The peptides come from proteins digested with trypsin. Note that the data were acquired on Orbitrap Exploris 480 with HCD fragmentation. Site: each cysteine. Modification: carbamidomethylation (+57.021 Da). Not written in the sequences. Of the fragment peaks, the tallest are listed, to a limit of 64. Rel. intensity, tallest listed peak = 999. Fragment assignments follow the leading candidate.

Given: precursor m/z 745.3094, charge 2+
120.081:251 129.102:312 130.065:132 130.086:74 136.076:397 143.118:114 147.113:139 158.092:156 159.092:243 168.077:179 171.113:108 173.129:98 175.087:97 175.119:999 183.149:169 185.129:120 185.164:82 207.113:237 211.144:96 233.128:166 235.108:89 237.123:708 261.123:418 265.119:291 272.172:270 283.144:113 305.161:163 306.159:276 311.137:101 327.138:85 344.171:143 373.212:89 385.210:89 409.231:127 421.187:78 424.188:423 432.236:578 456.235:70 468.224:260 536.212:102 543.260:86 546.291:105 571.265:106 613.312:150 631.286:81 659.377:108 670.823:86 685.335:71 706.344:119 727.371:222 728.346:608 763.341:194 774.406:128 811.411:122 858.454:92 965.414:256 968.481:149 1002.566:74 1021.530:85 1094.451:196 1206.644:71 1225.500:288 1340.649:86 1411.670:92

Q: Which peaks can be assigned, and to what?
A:
175.119 y_1+ +R
306.159 y_2+ +M
421.187 y_3+ +D
536.212 y_4+ +D
763.341 y_6+ +NI
965.414 y_7+ +W(ox)
1094.451 y_8+ +E
1225.500 y_9+ +M
265.119 b_2+ +TY
158.092 y_1-NH3+
631.286 y_5-H2O+
237.123 a_2+
136.076 immonium Y
159.092 immonium W

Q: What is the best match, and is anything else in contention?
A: TYMEW(ox)NIDDMR
Reliability: highly likely, 95%

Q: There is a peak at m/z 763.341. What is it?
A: The ion observed at m/z 763.341 is y_6+. It represents the last 6 residues (NIDDMR), charge 1+.

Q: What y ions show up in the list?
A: y1, y2, y3, y4, y6, y7, y8 and y9.

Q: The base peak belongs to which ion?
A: The ion y_1+ gives the peak at m/z 175.119; it corresponds to the last residue (R), charge 1+.

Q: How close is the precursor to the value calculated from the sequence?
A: Since the calculated m/z is 745.3080, the error works out to +1.9 ppm.